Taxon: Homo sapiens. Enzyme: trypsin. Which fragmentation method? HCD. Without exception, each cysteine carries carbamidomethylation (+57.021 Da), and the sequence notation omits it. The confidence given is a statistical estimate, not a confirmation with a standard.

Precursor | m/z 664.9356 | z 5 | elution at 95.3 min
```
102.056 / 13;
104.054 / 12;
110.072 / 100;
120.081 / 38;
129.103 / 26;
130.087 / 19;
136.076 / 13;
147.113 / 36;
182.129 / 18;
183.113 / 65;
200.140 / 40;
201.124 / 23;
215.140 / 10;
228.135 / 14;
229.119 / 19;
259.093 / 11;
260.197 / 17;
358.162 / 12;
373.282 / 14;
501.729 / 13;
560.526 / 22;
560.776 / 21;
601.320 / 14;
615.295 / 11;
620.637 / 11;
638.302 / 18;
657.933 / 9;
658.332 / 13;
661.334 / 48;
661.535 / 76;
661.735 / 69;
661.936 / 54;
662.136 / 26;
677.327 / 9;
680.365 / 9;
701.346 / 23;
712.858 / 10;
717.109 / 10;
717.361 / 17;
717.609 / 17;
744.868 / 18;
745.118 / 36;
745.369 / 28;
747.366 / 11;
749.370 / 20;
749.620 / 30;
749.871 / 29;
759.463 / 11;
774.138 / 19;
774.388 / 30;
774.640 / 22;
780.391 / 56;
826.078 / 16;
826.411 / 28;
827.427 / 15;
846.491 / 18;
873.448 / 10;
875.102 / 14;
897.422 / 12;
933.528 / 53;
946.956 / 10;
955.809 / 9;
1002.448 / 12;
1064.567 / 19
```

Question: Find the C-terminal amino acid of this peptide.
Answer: K (lysine).

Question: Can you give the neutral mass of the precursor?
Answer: Take the m/z, subtract 1.00728, multiply what remains by 5, and you get 3319.642 Da.

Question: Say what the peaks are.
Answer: 102.06: imm. E, 104.05: imm. M, 110.07: imm. H, 120.08: imm. F, 129.10: y1-H2O, 130.09: y1-NH3, 147.11: y1, 200.14: a2, 201.12: VE-CO internal, 215.14: LT internal, 228.14: b2, 229.12: VE internal, 259.09: EE internal, 260.20: y2, 358.16: VEE internal, 373.28: y3, 601.32: y11++, 620.64: y17+++, 661.33: parent-H2O^5, 661.54: parent-NH3^5, 661.74: parent-NH3^5 M+1, 661.94: parent-NH3^5 M+2, 662.14: parent-NH3^5 M+3, 680.37: b6-H2O, 759.46: y7, 780.39: y21+++, 826.08: y22+++, 826.41: y22+++ M+1, 827.43: b7-H2O, 846.49: y8, 875.10: y23+++, 933.53: y9, 955.81: y25+++, 1064.57: y10

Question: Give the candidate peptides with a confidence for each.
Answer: QVVEEIFHPERPDSVDIEHMSSGLTDLLK 0.99

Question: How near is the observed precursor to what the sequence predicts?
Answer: Referenced to the computed m/z of 664.9352, the error is +0.6 ppm.

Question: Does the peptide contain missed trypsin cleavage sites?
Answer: Zero.

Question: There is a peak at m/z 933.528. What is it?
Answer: For m/z 933.528, the assignment is y9: the last 9 residues (SSGLTDLLK), charge 1+.